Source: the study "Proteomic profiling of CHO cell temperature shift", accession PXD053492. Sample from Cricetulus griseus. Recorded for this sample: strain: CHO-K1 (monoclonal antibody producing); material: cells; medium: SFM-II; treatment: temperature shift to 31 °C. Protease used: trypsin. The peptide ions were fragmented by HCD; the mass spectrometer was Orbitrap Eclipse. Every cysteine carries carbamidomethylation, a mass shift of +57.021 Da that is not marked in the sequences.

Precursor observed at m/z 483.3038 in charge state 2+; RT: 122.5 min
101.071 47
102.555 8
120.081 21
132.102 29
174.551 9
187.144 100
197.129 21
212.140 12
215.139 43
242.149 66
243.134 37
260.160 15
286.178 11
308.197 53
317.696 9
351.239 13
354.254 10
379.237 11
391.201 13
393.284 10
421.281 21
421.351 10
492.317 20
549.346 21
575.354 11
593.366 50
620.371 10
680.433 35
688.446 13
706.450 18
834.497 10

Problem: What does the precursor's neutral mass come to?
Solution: With 1.00728 as the proton mass, (m/z − 1.00728) × 2 = 964.593 Da.

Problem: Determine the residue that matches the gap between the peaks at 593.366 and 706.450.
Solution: The difference is 113.084, which corresponds to leucine or isoleucine (L/I), residue mass 113.084.

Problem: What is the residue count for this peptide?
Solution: It has 9 residues.

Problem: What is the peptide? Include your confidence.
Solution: TLAPPLLQI
Confidence: almost certain

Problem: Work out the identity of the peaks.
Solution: a2 at 187.144 | y2-H2O at 242.149 | internal-PPL at 308.197 | b6 at 593.366 | Imm-Q at 101.071 | b2 at 215.139 | y2-NH3 at 243.134 | y6 at 680.433 | y1 at 132.102 | internal-PPLL at 421.281 | b2-H2O at 197.129 | b7 at 706.450 | y2 at 260.160 | b7-H2O at 688.446 | b6-H2O at 575.354 | b3 at 286.178 | internal-LAPP at 379.237

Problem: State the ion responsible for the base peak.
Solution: The signal at m/z 187.144 is annotated a2: the first 2 residues (TL), charge 1+, minus CO.

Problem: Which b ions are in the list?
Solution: b2, b3, b6 and b7.